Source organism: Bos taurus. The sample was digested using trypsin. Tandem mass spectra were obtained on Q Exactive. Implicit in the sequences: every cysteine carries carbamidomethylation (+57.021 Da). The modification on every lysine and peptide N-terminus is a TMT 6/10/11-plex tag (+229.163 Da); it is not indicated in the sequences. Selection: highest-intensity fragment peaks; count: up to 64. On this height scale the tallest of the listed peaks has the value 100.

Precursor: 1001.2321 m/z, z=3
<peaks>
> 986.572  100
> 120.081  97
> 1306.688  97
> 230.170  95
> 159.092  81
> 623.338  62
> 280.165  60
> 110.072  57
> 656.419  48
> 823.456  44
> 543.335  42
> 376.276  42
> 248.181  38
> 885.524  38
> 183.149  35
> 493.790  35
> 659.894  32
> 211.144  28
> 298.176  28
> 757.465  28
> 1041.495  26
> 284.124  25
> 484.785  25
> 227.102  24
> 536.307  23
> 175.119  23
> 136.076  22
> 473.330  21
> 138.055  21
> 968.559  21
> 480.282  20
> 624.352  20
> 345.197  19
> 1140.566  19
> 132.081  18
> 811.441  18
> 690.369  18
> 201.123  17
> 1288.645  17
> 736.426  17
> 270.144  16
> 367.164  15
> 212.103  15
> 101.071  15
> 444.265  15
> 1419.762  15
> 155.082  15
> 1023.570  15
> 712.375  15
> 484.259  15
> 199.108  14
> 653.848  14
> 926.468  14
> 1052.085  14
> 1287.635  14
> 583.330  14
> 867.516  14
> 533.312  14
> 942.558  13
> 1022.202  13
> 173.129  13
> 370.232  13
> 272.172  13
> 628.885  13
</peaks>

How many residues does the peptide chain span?
The peptide has 24 residues.

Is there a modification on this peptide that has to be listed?
None to report.

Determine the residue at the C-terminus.
K, lysine.

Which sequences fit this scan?
DVVLTQTPLSLSVIPGETVSISCK
Estimated confidence: 99%
Could also be: nothing close

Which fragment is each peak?
376.276 = y1; 536.307 = y2; 623.338 = y3; 736.426 = y4; 823.456 = y5; 1023.570 = y7; 1306.688 = y10; 653.848 = y10(2+); 1419.762 = y11; 345.197 = b1; 444.265 = b2; 543.335 = b3; 656.419 = b4; 757.465 = b5; 885.524 = b6; 986.572 = b7; 867.516 = b6-18; 968.559 = b7-18; 280.165 = internal PLS-18; 284.124 = internal PGE; 298.176 = internal PLS; 101.071 = imm(Q); 230.170 = cleaved tag

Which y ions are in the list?
y1, y2, y3, y4, y5, y7, y10 and y11.